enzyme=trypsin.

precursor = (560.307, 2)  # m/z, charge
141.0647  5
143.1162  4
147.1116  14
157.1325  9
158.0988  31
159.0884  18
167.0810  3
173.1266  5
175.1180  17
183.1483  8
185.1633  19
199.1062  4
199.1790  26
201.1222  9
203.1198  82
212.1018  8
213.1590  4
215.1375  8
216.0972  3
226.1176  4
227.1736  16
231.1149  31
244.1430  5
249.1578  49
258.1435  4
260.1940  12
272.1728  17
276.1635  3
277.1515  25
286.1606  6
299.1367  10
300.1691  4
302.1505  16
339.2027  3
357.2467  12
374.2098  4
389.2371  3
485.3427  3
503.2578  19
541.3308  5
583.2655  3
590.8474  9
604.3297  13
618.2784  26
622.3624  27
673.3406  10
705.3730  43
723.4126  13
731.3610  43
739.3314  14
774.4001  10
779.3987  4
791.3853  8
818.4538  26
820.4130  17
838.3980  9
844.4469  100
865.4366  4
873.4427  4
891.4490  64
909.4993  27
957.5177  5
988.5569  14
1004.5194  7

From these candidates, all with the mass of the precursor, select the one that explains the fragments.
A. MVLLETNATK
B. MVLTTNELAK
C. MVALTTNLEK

C, that is, MVALTTNLEK. Ion matches (b and y): 3 for A, 3 for B and 10 for C.

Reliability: 99%
What each peak is:
mz,ion
147.1116,y1
203.1198,a2
231.1149,b2
258.1435,y2-H2O
302.1505,b3
389.2371,y3
604.3297,y5
705.3730,y6
731.3610,b7
818.4538,y7
844.4469,b8
988.5569,y9